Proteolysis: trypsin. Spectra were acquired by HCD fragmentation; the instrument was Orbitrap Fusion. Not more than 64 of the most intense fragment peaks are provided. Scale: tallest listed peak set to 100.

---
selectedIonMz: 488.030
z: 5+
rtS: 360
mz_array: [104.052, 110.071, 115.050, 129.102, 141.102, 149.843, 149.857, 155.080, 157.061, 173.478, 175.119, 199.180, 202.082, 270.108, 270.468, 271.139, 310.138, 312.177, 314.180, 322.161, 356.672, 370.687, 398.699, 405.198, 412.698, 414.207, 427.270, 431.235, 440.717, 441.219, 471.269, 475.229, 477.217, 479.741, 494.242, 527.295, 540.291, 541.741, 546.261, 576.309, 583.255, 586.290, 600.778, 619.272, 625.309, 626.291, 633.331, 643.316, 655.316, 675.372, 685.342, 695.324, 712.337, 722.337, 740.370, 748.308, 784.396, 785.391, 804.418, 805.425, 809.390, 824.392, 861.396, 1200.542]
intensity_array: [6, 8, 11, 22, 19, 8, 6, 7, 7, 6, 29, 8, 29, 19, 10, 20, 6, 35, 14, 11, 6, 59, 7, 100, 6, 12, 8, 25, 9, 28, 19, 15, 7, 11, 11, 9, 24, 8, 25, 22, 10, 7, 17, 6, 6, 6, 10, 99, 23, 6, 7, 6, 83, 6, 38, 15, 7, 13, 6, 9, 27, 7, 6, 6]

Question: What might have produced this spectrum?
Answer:
- SNLKEDHEETK[GG]MAPGDVEHR: high

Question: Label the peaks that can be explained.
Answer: 405.198 y7++, 712.337 y6, 312.177 y2, 202.082 b2, 175.119 y1, 441.219 y3, 809.390 y7, 540.291 y4, 655.316 y5, 270.108 internal-PGD, 475.229 internal-TK[GG]M, 583.255 b10-H2O++, 270.468 y7+++, 440.717 y8++, 541.741 b9++, 110.071 H immonium, 477.217 b8++, 155.080 internal-PG, 824.392 b7, 104.052 M immonium, 356.672 y6++, 412.698 b7++

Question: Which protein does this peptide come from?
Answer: Sodium-dependent phosphate transporter 1 (Slc20a1, Q61609), residues 280 to 299.

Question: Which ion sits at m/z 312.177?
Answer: At m/z 312.177 the ion is y2, which denotes the last 2 residues (HR), charge 1+.